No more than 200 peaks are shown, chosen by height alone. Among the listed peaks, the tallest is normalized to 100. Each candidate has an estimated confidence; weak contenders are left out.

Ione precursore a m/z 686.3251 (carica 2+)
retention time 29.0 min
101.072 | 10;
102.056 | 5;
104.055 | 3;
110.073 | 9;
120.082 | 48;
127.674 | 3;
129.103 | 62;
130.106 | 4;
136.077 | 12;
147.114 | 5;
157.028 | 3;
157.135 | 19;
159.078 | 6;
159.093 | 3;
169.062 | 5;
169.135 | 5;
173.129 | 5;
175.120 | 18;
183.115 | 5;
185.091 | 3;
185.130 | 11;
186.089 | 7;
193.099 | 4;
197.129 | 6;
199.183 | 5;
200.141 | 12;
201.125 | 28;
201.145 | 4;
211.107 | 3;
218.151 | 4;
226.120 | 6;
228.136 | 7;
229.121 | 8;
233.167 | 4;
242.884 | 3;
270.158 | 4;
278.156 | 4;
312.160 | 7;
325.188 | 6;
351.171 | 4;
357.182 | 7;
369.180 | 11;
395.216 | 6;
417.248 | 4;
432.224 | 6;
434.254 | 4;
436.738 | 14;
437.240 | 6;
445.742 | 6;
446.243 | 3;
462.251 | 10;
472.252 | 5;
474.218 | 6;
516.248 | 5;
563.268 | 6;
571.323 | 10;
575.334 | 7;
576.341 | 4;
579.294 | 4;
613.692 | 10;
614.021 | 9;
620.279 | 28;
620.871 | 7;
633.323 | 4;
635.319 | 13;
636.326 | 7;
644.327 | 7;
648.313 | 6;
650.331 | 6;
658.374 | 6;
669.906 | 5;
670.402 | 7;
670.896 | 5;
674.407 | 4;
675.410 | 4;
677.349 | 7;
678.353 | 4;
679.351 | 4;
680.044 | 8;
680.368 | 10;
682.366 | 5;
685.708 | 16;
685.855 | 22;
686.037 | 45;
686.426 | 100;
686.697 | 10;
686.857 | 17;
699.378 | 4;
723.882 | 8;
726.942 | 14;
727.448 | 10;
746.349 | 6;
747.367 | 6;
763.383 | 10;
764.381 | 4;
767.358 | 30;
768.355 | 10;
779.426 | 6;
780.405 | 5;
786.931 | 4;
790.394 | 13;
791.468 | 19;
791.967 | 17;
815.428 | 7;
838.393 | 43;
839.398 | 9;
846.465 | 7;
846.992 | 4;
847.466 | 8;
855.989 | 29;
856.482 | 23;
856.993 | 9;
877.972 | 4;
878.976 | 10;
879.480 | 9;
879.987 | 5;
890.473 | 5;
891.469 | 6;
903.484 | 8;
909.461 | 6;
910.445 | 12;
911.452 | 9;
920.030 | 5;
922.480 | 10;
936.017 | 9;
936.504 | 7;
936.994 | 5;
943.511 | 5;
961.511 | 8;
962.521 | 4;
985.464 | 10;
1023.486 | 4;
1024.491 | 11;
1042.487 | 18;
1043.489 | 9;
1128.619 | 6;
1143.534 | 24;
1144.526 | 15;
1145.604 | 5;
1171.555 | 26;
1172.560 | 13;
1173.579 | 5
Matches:
1) EVTGFAFGMGAER [confident, 99%]
Molecular formula: C60H90N16O19S
Calculated mass: 1370.6289 Da
Intensity explained: 21%
Cleavages seen: 8 of 12
Protein: Phenylalanine--tRNA ligase alpha subunit (pheS, A0A8S0WVZ3)
Residues: 306-318
Precursor neutral mass: 1370.636 Da
Residues the ladder does not order: E1-V2, F7-G8, G10-E12
Ion assignments: 175.12 is y1, 432.22 is y4, 563.27 is y5, 767.36 is y7, 838.39 is y8, 985.46 is y9, 1042.49 is y10, 1143.53 is y11, 229.12 is b2, 211.11 is b2-H2O, 312.16 is b3-H2O, 369.18 is b4-H2O, 516.25 is b5-H2O, 102.06 is a1, 201.13 is a2, 104.06 is Imm-M, 120.08 is Imm-F, 768.36 is y7 M+1, 839.40 is y8 M+1, 1043.49 is y10 M+1
Apparently also in the isolation window: VQELLAAGMDVAR (2+, m/z 686.88): 228.14 is b2, 357.18 is b3, 790.39 is y8, 903.48 is y9, 1145.60 is y11

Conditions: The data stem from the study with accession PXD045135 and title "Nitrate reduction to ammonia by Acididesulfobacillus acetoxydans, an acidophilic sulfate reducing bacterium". The biological material was derived from Acididesulfobacillus acetoxydans. Experimental condition: strain: DSM 29876; material: cells; medium: anoxic basal medium with glycerol and yeast extract; time: mid-exponential phase; treatment: nitrate as electron acceptor (20 mM nitrate). Enzymatic digestion was performed using trypsin. The peptide ions were fragmented by HCD; the mass spectrometer was Orbitrap Exploris 480.